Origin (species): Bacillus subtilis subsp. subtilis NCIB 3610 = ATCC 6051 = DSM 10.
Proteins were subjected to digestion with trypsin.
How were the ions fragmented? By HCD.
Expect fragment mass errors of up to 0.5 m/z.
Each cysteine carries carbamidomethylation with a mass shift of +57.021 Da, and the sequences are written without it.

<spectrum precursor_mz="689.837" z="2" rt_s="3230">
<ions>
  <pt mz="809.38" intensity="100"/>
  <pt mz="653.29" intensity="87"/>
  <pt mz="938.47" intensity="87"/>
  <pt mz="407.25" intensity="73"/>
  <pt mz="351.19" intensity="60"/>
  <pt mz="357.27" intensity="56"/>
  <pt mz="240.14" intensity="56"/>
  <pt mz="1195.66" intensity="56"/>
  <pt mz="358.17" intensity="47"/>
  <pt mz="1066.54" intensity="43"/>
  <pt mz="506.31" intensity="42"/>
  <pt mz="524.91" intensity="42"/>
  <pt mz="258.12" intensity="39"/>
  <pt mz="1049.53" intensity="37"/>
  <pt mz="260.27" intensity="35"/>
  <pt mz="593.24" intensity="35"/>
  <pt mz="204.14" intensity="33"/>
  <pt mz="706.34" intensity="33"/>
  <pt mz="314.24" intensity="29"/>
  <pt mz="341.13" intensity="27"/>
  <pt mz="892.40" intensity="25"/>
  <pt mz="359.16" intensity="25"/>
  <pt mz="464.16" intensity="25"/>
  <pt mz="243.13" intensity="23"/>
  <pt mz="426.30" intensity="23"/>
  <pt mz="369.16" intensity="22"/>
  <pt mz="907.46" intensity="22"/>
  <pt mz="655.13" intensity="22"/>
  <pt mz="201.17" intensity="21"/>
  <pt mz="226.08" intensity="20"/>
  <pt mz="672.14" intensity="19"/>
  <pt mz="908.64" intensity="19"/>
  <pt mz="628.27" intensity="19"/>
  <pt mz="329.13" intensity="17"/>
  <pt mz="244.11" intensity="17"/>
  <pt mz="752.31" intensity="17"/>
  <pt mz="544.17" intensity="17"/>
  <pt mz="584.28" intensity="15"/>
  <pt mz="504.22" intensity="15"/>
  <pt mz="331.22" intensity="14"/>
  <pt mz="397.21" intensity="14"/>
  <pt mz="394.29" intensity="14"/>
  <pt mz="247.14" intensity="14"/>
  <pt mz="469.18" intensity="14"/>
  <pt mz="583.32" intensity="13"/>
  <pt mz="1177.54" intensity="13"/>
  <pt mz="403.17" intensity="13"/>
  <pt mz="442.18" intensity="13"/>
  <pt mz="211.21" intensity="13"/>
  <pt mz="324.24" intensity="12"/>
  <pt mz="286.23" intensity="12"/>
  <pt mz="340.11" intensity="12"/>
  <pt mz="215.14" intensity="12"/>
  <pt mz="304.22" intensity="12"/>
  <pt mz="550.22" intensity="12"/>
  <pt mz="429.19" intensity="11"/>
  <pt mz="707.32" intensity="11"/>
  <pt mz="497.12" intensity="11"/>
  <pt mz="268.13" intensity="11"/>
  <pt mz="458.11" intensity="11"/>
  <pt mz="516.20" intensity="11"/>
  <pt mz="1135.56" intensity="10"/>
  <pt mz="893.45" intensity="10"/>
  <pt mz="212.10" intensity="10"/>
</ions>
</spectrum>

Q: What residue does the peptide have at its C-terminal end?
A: It is lysine (K).

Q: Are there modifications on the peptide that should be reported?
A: The answer is no.

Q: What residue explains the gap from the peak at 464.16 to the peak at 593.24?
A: Delta = 129.08; match: glutamate (E) (residue mass 129.04).

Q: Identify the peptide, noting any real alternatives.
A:
1) ENDQWLEIFGK (very strong, 99%)

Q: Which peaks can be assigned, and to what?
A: [(351.19, "y3"), (593.24, "y5"), (204.14, "y2"), (706.34, "y6"), (341.13, "b3-H2O"), (892.40, "y7"), (464.16, "y4"), (655.13, "b5-H2O"), (226.08, "b2-H2O"), (331.22, "a3"), (469.18, "b4-H2O"), (707.32, "y6 iso1"), (1135.56, "y9"), (893.45, "y7 iso1")]

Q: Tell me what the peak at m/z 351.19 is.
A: You are looking at y3 at m/z 351.19, which corresponds to the last 3 residues (FGK), charge 1+.

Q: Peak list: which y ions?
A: y2, y3, y4, y5, y6, y7 and y9.